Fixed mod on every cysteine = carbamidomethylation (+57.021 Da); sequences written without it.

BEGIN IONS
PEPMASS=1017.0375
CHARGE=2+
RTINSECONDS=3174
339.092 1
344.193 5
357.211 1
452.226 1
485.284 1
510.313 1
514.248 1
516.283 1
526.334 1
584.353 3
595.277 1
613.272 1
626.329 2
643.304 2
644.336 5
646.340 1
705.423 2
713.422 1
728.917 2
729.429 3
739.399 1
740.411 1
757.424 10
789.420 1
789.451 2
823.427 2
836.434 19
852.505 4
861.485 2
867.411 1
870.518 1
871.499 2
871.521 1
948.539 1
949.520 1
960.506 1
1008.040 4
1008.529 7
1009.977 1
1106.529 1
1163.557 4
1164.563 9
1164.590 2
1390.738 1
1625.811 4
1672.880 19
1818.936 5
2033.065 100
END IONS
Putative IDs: {"LTFPGGALIGCSAGFVNVPR": 0.99}
PTMs: only the fixed ones; Elemental formula: C92H145N25O25S; Precursor mass error: +2.0 ppm; Share of listed intensity explained: 72%; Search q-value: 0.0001; Source protein: Electron transfer flavoprotein-ubiquinone oxidoreductase (fzeA, A0A0H3C7Z9); Protein's organism: Caulobacter vibrioides
Labelled peaks: 485.284 [y4], 584.353 [y5], 1106.529 [y10], 1163.557 [y11], 836.434 [y17^2+], 1818.936 [y18], 960.506 [y19^2+], 516.283 [b5], 644.336 [b7], 757.424 [b8], 870.518 [b9], 344.193 [b3-H2O], 626.329 [b7-H2O], 852.505 [b9-H2O], 729.429 [a8], 1008.040 [parent-H2O^2+], 1008.529 [parent-NH3^2+], 2033.065 [parent], 871.521 [b9 iso1]

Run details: Sample organism: Caulobacter vibrioides NA1000. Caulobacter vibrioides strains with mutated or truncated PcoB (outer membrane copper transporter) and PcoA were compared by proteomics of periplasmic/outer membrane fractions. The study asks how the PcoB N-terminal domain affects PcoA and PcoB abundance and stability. The sample: strain: NA1000; medium: PYE. Enzyme: trypsin. The instrument in this experiment was timsTOF Pro.